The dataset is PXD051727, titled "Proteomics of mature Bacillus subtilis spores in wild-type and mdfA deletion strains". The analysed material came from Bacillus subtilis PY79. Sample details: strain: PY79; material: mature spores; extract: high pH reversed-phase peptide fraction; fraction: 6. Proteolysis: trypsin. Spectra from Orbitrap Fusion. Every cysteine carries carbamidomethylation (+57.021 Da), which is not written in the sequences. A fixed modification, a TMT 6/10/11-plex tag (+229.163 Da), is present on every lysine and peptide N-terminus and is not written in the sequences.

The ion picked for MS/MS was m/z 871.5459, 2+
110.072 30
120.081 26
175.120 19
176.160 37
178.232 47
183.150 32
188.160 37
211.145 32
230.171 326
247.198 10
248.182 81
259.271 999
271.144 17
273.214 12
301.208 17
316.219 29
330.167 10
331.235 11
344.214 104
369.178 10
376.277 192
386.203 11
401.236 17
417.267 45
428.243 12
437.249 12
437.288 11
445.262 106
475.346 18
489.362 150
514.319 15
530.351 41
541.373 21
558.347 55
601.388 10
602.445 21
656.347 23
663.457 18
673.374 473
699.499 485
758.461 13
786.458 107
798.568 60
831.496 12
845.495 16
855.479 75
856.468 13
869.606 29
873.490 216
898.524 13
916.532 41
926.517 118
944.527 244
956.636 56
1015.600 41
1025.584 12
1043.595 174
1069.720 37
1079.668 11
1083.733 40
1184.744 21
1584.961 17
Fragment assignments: [(183.150, "internal PI-CO"), (211.145, "internal PI"), (230.171, "cleaved tag"), (316.219, "a1"), (330.167, "internal TLD"), (344.214, "b1"), (376.277, "y1"), (417.267, "a2"), (445.262, "b2"), (489.362, "y2"), (530.351, "a3"), (558.347, "b3"), (602.445, "y3"), (656.347, "b4-NH3"), (673.374, "b4"), (699.499, "y4"), (758.461, "a5"), (786.458, "b5"), (798.568, "y5"), (845.495, "a6"), (855.479, "b6-H2O"), (856.468, "b6-NH3"), (869.606, "y6"), (873.490, "b6"), (916.532, "a7"), (926.517, "b7-H2O"), (944.527, "b7"), (956.636, "y7"), (1015.600, "a8"), (1025.584, "b8-H2O"), (1043.595, "b8"), (1069.720, "y8"), (1184.744, "y9")]
Leading candidate: NTLDISAVPILK
Conf.: secure, 99%
Mods: only the fixed ones
Precursor error: +1.0 ppm
Share of listed intensity explained: 68%
Bond coverage: 11 of 11
From protein: Protein AroA(G) (aroA, P39912)
Position in protein: 272-283
Organism: Bacillus subtilis
Residues the ladder does not order: none